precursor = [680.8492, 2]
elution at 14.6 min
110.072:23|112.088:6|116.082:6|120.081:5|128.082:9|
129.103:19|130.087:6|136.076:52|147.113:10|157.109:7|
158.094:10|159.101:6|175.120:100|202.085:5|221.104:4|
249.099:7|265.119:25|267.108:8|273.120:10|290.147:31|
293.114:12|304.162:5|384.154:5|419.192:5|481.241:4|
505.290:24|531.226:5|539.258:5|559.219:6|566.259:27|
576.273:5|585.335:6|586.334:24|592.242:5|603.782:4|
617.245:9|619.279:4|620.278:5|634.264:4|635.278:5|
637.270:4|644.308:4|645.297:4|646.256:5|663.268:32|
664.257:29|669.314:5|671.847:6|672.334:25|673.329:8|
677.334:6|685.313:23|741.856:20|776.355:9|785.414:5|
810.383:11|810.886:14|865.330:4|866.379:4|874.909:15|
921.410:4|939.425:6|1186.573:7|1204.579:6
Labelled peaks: 175.120 y1, 672.334 precursor-NH3++, 158.094 y1-NH3, 273.120 internal NSA, 776.355 y7, 157.109 y1-H2O, 1186.573 b11, 112.088 imm(R-NH3), 671.847 precursor-H2O++, 1204.579 y11, 585.335 b5, 576.273 y5, 785.414 b7, 304.162 y2
Likeliest peptide: RSVLEAENSAER
Confidence: high
Modifications: none
Formula: C54H93N19O22
Theoretical neutral mass: 1359.6743 Da
Precursor error: +7.0 ppm

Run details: Protease: trypsin. Instrument used: Q Exactive HF-X. Fragmentation used: HCD.